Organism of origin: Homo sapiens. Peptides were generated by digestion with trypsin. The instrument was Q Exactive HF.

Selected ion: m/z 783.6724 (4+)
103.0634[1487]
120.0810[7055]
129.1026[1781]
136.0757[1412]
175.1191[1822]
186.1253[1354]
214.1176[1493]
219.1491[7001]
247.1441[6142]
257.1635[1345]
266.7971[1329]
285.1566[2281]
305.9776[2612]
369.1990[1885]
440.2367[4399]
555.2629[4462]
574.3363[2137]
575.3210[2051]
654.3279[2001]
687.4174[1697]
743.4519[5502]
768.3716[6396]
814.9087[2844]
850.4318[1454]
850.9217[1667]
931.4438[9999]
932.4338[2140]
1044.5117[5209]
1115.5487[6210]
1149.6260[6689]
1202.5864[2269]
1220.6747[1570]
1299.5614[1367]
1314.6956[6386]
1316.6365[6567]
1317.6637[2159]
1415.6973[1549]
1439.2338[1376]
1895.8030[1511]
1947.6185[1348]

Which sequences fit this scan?
#1 VFESIGKFGLALAVAGGVVNSALYNVDAGHR (very high, 99%)

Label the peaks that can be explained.
y1 (175.1191); y3 (369.1990); y4 (440.2367); y5 (555.2629); y6 (654.3279); y7 (768.3716); y8 (931.4438); y9 (1044.5117); y10 (1115.5487); y11 (1202.5864); y12 (1316.6365); y13 (1415.6973); y16^2 (814.9087); y17^2 (850.4318); b2 (247.1441); b11 (1149.6260); b11^2 (575.3210); a2 (219.1491); internal GK (186.1253); internal VN (214.1176); internal VAGG (285.1566); Imm-F (120.0810); Imm-Y (136.0757)

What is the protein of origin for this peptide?
Prohibitin 1 (PHB1, P35232), residues 5 to 35.

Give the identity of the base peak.
mz=931.4438; ion=y8; description=the last 8 residues (YNVDAGHR), charge 1+

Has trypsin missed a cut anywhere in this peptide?
1, on the C-terminal side of K7.

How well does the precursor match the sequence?
m/z (calc) = 783.6714; error = +1.3 ppm.